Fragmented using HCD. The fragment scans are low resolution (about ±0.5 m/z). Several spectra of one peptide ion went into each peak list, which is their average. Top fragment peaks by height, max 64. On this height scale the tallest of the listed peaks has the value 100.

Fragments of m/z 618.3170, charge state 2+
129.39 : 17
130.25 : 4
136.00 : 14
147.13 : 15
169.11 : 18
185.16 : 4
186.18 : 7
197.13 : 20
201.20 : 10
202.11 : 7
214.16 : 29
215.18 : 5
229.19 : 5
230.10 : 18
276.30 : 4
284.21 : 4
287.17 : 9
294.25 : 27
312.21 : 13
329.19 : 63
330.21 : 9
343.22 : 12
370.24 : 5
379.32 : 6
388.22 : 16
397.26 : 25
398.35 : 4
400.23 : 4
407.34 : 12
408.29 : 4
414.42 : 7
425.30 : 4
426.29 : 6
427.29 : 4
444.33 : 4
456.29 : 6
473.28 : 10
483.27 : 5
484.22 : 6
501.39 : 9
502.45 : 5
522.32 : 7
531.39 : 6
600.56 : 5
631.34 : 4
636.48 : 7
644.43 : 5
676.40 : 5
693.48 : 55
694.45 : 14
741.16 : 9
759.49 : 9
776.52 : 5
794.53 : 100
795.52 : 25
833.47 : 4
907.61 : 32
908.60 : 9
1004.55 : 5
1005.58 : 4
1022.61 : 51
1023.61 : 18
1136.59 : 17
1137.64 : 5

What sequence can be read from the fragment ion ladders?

From precursor m/z 618.3170 and charge 2+, the neutral mass comes to 1234.619 Da.

From a start of water plus a proton (19.018), the y ions read from the C-terminal end:
y1 147.13: +128.11 = K/Q
y2 294.25: +147.12 = F
y3 407.34: +113.09 = L/I
y4 522.32: +114.98 = D
y5 636.48: +114.16 = N
y6 693.48: +57.00 = G
y7 794.53: +101.05 = T
y8 907.61: +113.08 = L/I
y9 1022.61: +115.00 = D
y10 1136.59: +113.98 = N
Taking the last y ion from MH+ leaves 99.04 = V

b ions in order from the N-terminus, measured from a proton (1.007):
b2 214.16: +213.15 = a mass that would fit G + R, or N + V
b3 329.19: +115.03 = D

Spectrum assigned to VNDLTGNDIFK (calc. 1234.619 Da). The mass differences alone cannot distinguish L from I or K from Q.

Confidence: 99%
Fragment ions: 147.13 -> y1, 294.25 -> y2, 407.34 -> y3, 522.32 -> y4, 636.48 -> y5, 693.48 -> y6, 794.53 -> y7, 907.61 -> y8, 1022.61 -> y9, 1136.59 -> y10, 214.16 -> b2, 329.19 -> b3, 276.30 -> y2-H2O, 676.40 -> y6-NH3, 776.52 -> y7-H2O, 1004.55 -> y9-H2O, 197.13 -> b2-NH3, 312.21 -> b3-NH3, 425.30 -> b4-NH3, 186.18 -> a2, 414.42 -> a4, 408.29 -> y3 isotope, 694.45 -> y6 isotope, 795.52 -> y7 isotope, 908.60 -> y8 isotope, 1023.61 -> y9 isotope, 1137.64 -> y10 isotope